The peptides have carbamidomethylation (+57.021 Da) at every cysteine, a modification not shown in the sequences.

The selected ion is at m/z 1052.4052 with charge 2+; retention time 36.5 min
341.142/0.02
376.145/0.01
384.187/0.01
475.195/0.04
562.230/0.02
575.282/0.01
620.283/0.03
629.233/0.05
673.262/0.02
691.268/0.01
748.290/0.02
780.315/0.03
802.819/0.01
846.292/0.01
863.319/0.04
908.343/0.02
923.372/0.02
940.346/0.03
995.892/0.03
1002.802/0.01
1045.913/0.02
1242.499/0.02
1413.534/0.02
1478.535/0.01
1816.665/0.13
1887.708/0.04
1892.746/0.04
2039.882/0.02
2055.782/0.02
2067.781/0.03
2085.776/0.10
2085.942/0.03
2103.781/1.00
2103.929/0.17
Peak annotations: 475.20 b4; 863.32 b8; 620.28 y6; 780.32 y7; 940.35 y8; 562.23 b5; 748.29 b7; 1413.53 y13; 673.26 b6-H2O; 846.29 b8-NH3; 691.27 b6
Best candidate: NTCVSEGDGPFCCSADEAK 0.90
PTMs: only the fixed ones
Calculated mass: 2102.7980 Da
Error: -1.0 ppm
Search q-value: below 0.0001
Order taken from the database: N1-V4, G9-F11, S14-K19

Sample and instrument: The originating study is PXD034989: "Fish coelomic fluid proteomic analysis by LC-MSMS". The digestion used trypsin. These spectra were measured on timsTOF Pro.